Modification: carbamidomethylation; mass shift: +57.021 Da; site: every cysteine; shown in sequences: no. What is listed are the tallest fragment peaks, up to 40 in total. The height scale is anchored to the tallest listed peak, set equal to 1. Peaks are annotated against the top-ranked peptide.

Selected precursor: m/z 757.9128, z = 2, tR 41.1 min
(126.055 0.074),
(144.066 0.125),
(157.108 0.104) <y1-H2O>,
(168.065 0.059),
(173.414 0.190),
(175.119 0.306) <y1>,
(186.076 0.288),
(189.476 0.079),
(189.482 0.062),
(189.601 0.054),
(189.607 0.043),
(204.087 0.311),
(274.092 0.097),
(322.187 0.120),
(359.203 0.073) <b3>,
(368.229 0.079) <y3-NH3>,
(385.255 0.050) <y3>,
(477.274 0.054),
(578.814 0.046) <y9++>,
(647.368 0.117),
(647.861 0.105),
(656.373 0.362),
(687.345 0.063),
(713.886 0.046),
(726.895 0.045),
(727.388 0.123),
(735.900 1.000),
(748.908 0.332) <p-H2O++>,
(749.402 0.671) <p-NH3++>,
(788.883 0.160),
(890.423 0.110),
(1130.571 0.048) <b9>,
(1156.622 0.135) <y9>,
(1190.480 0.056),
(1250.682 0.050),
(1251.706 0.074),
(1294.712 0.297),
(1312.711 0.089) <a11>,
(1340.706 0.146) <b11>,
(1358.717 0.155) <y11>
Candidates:
  RTTPPTTAT[HexNAc]PIR (15%)
  RTTPPTT[HexNAc]ATPIR (10%)
  RTTPPT[HexNAc]TATPIR (10%)
The site of the modification is ambiguous.
Precursor neutral mass: 1513.811 Da

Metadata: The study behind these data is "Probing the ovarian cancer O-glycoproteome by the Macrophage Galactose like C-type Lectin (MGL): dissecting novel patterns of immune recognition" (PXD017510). Sample source (organism): Homo sapiens. The digest was prepared with trypsin. Instrument: Orbitrap Fusion (fragmentation by HCD).